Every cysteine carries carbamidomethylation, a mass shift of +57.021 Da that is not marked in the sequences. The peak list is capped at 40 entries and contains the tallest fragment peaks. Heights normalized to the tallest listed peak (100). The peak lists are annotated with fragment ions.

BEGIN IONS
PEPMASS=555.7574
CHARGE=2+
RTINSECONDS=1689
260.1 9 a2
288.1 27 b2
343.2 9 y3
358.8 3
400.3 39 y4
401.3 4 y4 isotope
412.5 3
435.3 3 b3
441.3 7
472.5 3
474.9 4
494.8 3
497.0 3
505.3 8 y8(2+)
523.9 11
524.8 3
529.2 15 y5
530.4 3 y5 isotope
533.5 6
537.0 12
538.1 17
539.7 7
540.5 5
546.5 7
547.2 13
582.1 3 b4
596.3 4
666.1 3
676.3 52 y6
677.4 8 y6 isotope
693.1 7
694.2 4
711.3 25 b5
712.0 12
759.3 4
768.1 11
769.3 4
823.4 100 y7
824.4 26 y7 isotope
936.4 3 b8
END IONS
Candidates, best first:
1) TWM[Oxidation]FEGPAR 99%
Modified residues: oxidation on M3
Formula: C50H71N13O14S
Precursor error: +3.4 ppm
Bond coverage: 7 of 8
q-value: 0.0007
Source protein: peptidylprolyl isomerase (Tb10.61.0180, Q387Q5)
Organism: Trypanosoma brucei
Order taken from the database: P7-A8

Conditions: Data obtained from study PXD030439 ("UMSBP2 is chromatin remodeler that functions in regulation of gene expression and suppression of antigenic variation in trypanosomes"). The sample under study is from Trypanosoma brucei. Digestion enzyme: trypsin. Acquired on LTQ Orbitrap with CID. Expect fragment mass errors of up to 0.5 m/z.